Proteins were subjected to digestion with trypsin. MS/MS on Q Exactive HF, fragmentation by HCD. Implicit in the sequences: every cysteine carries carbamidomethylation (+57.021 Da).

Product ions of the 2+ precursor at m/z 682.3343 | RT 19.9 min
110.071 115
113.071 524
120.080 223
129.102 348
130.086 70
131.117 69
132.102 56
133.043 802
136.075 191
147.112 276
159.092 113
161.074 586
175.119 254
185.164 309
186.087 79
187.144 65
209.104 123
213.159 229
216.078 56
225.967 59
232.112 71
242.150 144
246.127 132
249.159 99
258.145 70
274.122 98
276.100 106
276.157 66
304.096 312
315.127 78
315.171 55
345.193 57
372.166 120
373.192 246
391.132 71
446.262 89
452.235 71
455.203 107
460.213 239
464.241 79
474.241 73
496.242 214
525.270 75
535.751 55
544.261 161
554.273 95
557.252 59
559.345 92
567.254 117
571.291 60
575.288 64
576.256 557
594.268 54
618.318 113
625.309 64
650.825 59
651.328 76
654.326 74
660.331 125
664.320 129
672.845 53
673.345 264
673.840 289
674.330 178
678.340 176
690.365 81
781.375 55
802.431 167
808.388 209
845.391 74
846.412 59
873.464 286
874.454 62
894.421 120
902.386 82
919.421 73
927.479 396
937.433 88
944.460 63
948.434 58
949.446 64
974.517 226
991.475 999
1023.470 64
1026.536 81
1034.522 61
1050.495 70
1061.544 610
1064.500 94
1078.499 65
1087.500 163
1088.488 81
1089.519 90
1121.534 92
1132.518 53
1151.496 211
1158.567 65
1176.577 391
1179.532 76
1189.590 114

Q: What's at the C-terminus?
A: Lysine, written K.

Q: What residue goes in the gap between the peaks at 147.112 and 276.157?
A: Difference 129.045, in line with glutamate (E) (residue mass 129.043).

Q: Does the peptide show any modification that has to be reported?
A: Yes. Reportable: oxidation on M6.

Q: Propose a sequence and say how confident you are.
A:
1) VLCPGM(+15.99)ATLEEK: 0.99

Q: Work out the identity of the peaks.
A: 991.475 is y9; 133.043 is Imm-C(cam); 576.256 is y10++; 927.479 is y9-CH4SO; 129.102 is y1-H2O; 185.164 is a2; 147.112 is y1; 673.345 is y6-NH3; 373.192 is b3; 213.159 is b2; 496.242 is y9++; 1151.496 is y10; 1087.500 is y10-CH4SO; 544.261 is y10-CH4SO++; 894.421 is y8; 567.254 is y10-H2O++; 276.100 is int(GM(+15.99)A); 690.365 is y6; 464.241 is y9-CH4SO++; 452.235 is b4-H2O; 130.086 is y1-NH3; 258.145 is y2-H2O; 276.157 is y2; 345.193 is a3

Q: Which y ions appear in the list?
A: y1, y2, y6, y8, y9 and y10.

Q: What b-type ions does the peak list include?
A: b2 and b3.

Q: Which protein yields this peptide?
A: Guanine nucleotide exchange factor MSS4 (F2P81_012828, A0A6A4ST45), residues 36 to 47.

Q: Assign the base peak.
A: m/z 991.475 is assigned as y9, that is, the last 9 residues (PGMATLEEK), charge 1+.